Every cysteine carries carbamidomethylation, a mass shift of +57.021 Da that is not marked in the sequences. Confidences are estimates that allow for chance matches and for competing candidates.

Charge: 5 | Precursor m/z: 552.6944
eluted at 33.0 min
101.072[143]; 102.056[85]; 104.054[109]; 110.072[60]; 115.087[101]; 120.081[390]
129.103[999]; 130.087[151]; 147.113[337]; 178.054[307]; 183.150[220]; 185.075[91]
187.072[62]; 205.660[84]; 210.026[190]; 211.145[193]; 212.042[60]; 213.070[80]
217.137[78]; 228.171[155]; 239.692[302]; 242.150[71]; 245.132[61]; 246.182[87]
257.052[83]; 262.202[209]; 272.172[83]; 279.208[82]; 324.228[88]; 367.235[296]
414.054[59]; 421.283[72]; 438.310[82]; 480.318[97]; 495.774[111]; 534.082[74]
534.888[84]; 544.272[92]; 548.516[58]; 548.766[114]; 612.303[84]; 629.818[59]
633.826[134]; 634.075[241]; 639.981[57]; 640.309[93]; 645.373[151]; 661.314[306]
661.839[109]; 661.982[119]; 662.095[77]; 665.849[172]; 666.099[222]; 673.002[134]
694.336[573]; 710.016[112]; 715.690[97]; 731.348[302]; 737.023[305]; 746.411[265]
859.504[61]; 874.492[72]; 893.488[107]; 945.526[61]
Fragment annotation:
mz,ion
147.113,y1 +K
246.182,y2 +V
874.492,y7
945.526,y8 +A
612.303,y10++ +MM[Oxidation]
661.314,y16+++
694.336,y17+++ +V
737.023,y18+++ +Q
228.171,b2 +VK
438.310,b4 +PL
129.103,y1-H2O
130.087,y1-NH3
211.145,b2-NH3
421.283,b4-NH3
324.228,int. PLL
101.072,imm Q
102.056,imm E
104.054,imm M
First choice: VKPLLQVSRQEEEMM[Oxidation]AKEEELVK (uncertain); or VKPLLQVSRQEEEM[Oxidation]MAKEEELVK (outside chance)
The site of the modification is ambiguous.
Protein match: Myosin-9 (MYH9, P35579) | Residues: 834-856 | Taxon: Homo sapiens | Precursor neutral mass: 2758.436 Da

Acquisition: Sampled organism(s): Homo sapiens. The sample was digested using trypsin. Fragmentation used: HCD.